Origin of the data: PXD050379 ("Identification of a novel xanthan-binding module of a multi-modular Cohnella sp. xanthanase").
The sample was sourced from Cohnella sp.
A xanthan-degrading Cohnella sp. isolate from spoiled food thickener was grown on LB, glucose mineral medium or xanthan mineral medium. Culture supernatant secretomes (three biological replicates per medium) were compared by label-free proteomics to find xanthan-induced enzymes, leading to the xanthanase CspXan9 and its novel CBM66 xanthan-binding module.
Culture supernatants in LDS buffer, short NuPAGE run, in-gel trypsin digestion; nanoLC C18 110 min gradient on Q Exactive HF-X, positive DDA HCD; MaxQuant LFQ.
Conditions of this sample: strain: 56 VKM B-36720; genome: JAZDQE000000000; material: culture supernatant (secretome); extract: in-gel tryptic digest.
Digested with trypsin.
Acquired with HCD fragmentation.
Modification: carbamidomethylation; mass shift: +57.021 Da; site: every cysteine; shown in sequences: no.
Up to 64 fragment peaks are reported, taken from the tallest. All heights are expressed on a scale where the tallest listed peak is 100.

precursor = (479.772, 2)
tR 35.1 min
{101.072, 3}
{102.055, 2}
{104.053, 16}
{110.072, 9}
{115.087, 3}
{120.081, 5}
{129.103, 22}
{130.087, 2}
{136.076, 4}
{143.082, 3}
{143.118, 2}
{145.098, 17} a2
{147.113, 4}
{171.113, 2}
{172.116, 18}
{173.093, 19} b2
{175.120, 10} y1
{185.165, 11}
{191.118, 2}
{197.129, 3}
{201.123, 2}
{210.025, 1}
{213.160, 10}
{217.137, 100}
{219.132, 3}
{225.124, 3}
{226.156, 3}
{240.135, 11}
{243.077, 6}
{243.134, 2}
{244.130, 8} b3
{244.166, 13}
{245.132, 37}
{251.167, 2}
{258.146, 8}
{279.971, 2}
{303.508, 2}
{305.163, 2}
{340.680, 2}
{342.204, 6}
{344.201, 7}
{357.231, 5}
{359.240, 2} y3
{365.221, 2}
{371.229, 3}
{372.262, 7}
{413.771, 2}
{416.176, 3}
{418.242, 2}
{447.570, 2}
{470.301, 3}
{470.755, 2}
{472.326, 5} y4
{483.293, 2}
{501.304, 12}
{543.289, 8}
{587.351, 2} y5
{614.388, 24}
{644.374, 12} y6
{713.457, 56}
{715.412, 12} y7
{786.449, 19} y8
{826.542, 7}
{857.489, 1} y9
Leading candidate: TAAAGDILAR (very strong, 99%)
Modified residues: none
Calculated monoisotopic mass: 957.5243 Da
Intensity explained: 18%
Bonds covered: 8 of 9
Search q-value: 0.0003
Source protein: Lysine--tRNA ligase (lysS, A0ABT6TR65)
Precursor neutral mass: 957.529 Da
Apparently also in the isolation window: MIVIEKPK (2+, m/z 479.29): y1 147.11, y2 244.17, b2 245.13, b3 344.20, y3 372.26, y4 501.30, y5 614.39, y6 713.46, y7 826.54